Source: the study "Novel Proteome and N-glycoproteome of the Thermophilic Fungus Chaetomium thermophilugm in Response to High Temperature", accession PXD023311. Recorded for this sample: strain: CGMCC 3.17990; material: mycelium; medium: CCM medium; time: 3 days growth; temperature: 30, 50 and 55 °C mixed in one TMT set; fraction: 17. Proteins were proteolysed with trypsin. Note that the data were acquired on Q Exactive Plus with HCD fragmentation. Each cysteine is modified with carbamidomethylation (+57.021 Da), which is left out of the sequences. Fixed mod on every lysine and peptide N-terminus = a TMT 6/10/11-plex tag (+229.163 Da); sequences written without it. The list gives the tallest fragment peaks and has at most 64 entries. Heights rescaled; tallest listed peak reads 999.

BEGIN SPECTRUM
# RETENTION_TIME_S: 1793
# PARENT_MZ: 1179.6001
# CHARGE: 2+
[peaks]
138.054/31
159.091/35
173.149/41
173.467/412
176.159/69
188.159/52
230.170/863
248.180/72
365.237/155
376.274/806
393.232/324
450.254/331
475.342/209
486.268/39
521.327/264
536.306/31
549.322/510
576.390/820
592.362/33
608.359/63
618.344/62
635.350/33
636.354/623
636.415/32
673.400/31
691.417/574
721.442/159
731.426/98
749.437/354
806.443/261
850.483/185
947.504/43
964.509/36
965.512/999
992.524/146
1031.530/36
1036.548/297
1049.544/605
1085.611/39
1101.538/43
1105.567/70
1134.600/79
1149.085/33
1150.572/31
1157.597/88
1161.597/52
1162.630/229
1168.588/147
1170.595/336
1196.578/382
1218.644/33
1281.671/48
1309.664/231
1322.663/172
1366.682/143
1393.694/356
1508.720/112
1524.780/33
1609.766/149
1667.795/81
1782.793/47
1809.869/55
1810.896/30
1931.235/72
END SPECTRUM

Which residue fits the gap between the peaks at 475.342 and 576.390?
The match is threonine (T): gap 101.048, residue mass 101.048.

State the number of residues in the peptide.
17 amino acid residues.

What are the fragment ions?
376.274 [y1], 475.342 [y2], 576.390 [y3], 691.417 [y4], 806.443 [y5], 992.524 [y6], 1049.544 [y7], 1162.630 [y8], 1322.663 [y9], 1393.694 [y10], 1508.720 [y11], 1609.766 [y12], 1809.869 [y14], 393.232 [b1], 450.254 [b2], 549.322 [b3], 636.354 [b4], 749.437 [b5], 850.483 [b6], 965.512 [b7], 1036.548 [b8], 1196.578 [b9], 1309.664 [b10], 1366.682 [b11], 1667.795 [b13], 673.400 [y4-H2O], 1031.530 [y7-H2O], 618.344 [b4-H2O], 731.426 [b5-H2O], 947.504 [b7-H2O], 365.237 [a1], 521.327 [a3], 608.359 [a4], 721.442 [a5], 1168.588 [a9], 1281.671 [a10], 1170.595 [prec-H2O²⁺], 159.091 [immonium W], 230.170 [whole tag]

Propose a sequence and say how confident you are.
{"YGVSITDACIGWDDTVK": "confident, 99%"}

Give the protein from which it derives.
Phospho-2-dehydro-3-deoxyheptonate aldolase (CTHT_0059500, G0SES1, Chaetomium thermophilum), residues 337 to 353.

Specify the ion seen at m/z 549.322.
At m/z 549.322 the ion is b3, which denotes the first 3 residues (YGV), charge 1+.

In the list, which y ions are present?
y1, y2, y3, y4, y5, y6, y7, y8, y9, y10, y11, y12 and y14.